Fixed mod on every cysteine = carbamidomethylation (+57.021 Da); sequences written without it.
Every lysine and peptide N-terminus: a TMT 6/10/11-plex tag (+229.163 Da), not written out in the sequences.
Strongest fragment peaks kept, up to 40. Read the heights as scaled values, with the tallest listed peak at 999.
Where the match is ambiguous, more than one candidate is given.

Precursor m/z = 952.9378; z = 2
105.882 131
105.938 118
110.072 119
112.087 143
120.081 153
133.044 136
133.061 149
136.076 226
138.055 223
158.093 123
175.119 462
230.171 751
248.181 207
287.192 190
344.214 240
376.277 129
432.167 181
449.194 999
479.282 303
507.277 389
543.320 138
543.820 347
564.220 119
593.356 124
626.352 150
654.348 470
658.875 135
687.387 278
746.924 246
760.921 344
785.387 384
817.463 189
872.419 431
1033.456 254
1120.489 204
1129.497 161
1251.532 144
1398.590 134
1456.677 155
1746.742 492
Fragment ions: y1 +R (175.119), y3 +NC (449.194), y4 +D (564.220), y8 (1033.456), y9 +S (1120.489), y10 +M (1251.532), y11 +F (1398.590), b1 +G (287.192), b2 +G (344.214), b3 +Y (507.277), b4 +F (654.348), b5 +M (785.387), b6 +S (872.419), b8 +PC (1129.497), b11 +VLD (1456.677), y1-NH3 (158.093), y3-NH3 (432.167), a3 (479.282), a4 (626.352), immonium R-NH3 (112.087), immonium F (120.081), immonium C(cam) (133.044), immonium Y (136.076), intact tag (230.171)
Proposed sequence: GGYFMSPCVLDNCR 99%
Elemental formula: C78[13C]4H126N21[15N]O24S3 | Theoretical neutral mass: 1903.8582 Da | Precursor error: +1.5 ppm | Matched intensity: 67% | Species: Oreochromis niloticus | Precursor neutral mass: 1903.861 Da | Order not shown by the fragments: P7-C8, V9-L10, N12-C13

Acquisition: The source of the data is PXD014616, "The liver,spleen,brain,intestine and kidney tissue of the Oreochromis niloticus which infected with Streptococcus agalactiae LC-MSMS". Source species: Oreochromis niloticus niloticus. The sample: fraction: 5. Enzymatic digestion was performed using trypsin. Tandem mass spectra were obtained on Q Exactive by means of HCD fragmentation.